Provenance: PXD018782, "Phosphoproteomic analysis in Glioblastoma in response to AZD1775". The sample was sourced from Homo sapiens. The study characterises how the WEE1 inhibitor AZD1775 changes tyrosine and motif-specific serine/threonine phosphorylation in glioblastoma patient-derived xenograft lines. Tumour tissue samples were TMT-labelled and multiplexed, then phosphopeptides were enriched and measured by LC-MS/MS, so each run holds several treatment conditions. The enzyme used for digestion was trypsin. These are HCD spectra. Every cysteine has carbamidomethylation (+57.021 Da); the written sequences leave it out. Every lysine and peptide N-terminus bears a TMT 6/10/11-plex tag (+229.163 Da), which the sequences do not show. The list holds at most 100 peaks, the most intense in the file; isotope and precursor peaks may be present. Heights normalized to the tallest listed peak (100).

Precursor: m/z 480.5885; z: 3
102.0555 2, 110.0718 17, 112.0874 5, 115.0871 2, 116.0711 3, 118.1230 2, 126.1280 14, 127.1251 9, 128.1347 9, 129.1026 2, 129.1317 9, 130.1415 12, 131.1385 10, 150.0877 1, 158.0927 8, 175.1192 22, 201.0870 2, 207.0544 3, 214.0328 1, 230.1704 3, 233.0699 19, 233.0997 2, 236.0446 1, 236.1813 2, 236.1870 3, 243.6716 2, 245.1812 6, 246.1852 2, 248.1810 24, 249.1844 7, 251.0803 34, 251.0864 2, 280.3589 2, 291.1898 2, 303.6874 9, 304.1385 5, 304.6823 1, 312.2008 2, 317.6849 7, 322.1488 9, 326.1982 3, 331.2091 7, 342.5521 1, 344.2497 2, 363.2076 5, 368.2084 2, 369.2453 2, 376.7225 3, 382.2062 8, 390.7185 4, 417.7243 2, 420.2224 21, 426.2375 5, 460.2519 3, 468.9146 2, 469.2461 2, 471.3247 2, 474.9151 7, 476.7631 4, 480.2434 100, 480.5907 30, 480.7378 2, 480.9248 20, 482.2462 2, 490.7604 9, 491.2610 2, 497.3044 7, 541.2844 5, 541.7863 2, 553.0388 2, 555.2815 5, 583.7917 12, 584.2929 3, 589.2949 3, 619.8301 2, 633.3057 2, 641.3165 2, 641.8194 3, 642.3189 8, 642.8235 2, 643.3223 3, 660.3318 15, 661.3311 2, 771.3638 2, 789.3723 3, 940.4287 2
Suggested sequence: RQHEAEEGVR (prob. 0.90)
Modified residues: only the fixed ones | Elemental formula: C56[13C]4H99N20[15N]O20 | Precursor error: -3.0 ppm | Matched intensity: 48% | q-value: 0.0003 | From protein: Plectin (PLEC, Q15149) | Protein positions: 2695-2704 | Protein's organism: Homo sapiens | Neutral mass: 1438.744 Da | Order not fixed by the main ion series: R1-H3
Identified fragments: 175.1192 (y1), 331.2091 (y3), 460.2519 (y4), 589.2949 (y5), 660.3318 (y6), 789.3723 (y7), 326.1982 (b3²⁺), 390.7185 (b4²⁺), 426.2375 (b5²⁺), 490.7604 (b6²⁺), 555.2815 (b7²⁺), 583.7917 (b8²⁺), 158.0927 (y1-NH3), 642.3189 (y6-H2O), 771.3638 (y7-H2O), 497.3044 (b2-NH3), 317.6849 (b3-NH3²⁺), 382.2062 (b4-NH3²⁺), 417.7243 (b5-NH3²⁺), 482.2462 (b6-NH3²⁺), 474.9151 (prec-NH3³⁺), 480.5907 (prec³⁺), 201.0870 (internal-EA), 102.0555 (imm(E)), 110.0718 (imm(H)), 112.0874 (imm(R-NH3)), 230.1704 (tag ion), 126.1280 (reporter), 127.1251 (reporter), 128.1347 (reporter), 129.1317 (reporter), 130.1415 (reporter), 131.1385 (reporter), 480.9248 (prec³⁺ 13C), 491.2610 (b6²⁺ 13C), 584.2929 (b8²⁺ 13C), 643.3223 (y6-H2O 13C), 661.3311 (y6 13C)